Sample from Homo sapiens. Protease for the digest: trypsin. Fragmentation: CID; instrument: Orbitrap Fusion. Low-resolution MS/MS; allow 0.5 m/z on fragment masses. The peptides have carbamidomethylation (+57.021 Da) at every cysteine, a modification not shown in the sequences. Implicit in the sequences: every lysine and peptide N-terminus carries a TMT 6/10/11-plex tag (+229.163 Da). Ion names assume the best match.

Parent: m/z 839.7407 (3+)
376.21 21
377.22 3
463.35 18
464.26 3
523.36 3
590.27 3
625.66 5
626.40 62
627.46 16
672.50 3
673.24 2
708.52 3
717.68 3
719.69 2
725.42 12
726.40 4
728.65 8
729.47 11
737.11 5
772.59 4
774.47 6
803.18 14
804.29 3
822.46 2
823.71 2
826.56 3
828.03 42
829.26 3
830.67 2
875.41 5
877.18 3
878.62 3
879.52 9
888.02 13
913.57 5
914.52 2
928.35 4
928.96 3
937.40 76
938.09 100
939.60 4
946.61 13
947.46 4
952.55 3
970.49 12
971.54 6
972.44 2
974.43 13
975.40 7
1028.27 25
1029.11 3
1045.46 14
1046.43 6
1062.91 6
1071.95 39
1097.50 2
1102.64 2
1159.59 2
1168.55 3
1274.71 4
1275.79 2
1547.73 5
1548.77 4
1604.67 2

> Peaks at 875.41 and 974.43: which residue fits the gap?
That is a gap of 99.02, so it matches valine (V) (residue mass 99.07).

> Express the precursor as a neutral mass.
Neutral mass: 2516.200 Da; formula: (m/z − 1.00728) × 3.

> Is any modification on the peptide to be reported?
The answer is no.

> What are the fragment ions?
376.21 y1 +K
463.35 y2 +S
626.40 y3 +Y
725.42 y4 +V
826.56 y5 +T
913.57 y6 +S
970.49 y7 +G
737.11 y12^2
772.59 y13^2 +A
875.41 b5
974.43 b6 +V
1045.46 b7 +A
1102.64 b8 +G
1159.59 b9 +G
717.68 b11^2 +DC
1547.73 b12 +I
774.47 b12^2
1604.67 b13 +G
803.18 b13^2
946.61 b16^2 +STV
1028.27 b17^2 +Y
1071.95 b18^2 +S
952.55 y7-18
888.02 b15-18^2
937.40 b16-18^2
377.22 y1 13C
464.26 y2 13C
627.46 y3 13C
726.40 y4 13C
914.52 y6 13C
971.54 y7 13C
975.40 b6 13C
1046.43 b7 13C
1548.77 b12 13C

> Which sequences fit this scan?
EEEEEVAGGDCIGSTVYSK [near certain]

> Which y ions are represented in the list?
y1, y2, y3, y4, y5, y6, y7, y12 and y13.

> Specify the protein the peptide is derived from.
Protein SAAL1 (SAAL1, Q96ER3), residues 15 to 33.